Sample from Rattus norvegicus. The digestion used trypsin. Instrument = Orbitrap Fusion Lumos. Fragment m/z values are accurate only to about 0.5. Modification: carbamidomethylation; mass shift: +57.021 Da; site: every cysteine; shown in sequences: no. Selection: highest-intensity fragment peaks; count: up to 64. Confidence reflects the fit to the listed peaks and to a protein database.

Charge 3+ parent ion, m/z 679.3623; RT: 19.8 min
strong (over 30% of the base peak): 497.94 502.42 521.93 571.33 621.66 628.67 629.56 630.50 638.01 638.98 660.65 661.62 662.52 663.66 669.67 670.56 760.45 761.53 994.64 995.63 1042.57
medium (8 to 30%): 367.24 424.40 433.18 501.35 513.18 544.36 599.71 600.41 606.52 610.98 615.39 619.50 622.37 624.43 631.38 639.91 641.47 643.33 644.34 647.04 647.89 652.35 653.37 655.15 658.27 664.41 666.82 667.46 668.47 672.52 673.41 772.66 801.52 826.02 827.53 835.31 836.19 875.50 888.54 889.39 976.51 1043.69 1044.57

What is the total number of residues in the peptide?
Residues: 19.

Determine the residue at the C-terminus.
Arginine [R].

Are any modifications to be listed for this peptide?
Modifications to report: none.

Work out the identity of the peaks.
{"b(3)": 367.24, "b(8)++": 497.94, "y(11)++": 521.93, "y(5)": 544.36, "b(5)": 624.43, "b(12)++": 647.04, "y(6)": 673.41, "y(8)": 801.52, "y(9)": 888.54, "b(8)-H2O": 976.51, "b(8)": 994.64, "b(8) iso1": 995.63, "y(11)": 1042.57, "y(11) iso1": 1043.69}

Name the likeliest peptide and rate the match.
RPIPCKLEPGSGAEAQAVR
Assignment confidence: almost certain

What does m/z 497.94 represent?
The ion at m/z 497.94 is b(8)++, corresponding to the first 8 residues (RPIPCKLE), charge 2+.

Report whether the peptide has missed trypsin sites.
1 missed, following K6.

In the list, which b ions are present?
b3, b5, b8 and b12.